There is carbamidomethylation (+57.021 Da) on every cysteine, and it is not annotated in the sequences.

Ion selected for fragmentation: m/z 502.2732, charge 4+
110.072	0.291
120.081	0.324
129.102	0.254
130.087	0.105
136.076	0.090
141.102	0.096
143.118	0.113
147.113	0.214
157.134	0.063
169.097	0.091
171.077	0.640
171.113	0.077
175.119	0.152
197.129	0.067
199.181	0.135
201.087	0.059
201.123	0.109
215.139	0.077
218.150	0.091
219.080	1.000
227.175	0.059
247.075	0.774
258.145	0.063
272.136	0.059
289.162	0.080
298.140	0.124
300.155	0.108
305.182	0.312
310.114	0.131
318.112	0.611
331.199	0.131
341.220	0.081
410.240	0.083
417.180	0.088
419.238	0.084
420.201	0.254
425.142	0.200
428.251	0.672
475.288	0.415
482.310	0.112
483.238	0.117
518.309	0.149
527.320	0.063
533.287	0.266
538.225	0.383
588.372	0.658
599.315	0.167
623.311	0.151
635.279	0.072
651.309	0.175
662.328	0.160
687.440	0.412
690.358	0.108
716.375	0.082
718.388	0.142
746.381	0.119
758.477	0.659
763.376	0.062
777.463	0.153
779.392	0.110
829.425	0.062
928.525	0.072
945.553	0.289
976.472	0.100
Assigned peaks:
428.251 → y(4)
538.225 → b(5)
110.072 → imm H
945.553 → y(9)
129.102 → y(1)-H2O
147.113 → y(1)
425.142 → internal-DGHD
651.309 → b(6)
777.463 → y(7)
623.311 → a(6)
518.309 → internal-PAHLV
310.114 → internal-DGH
331.199 → y(3)
298.140 → internal-PAE
201.123 → a(2)
130.087 → y(1)-NH3
419.238 → internal-LPAH
410.240 → y(4)-H2O
928.525 → y(9)-NH3
527.320 → y(5)
258.145 → a(3)
What it could be:
1. IDGHDLPAELPAHLVPPSK: 90%
Chemical formula: C91H144N24O27; Bonds covered: 8 of 18; Order not fixed by the main ion series: I1-D5, P7-L10, P11-A12, H13-L14, P17-S18

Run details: Species listed for the study: Spodoptera frugiperda and Trichoplusia ni. The sample: strain: Sf21; material: cells; extract: tryptic peptides, high pH reversed-phase prefractionated; method: MaxQuant Andromeda peak list, HCD FTMS. Digest: trypsin. Multiply charged fragments may be listed at their singly charged m/z, since the data were charge-deconvoluted.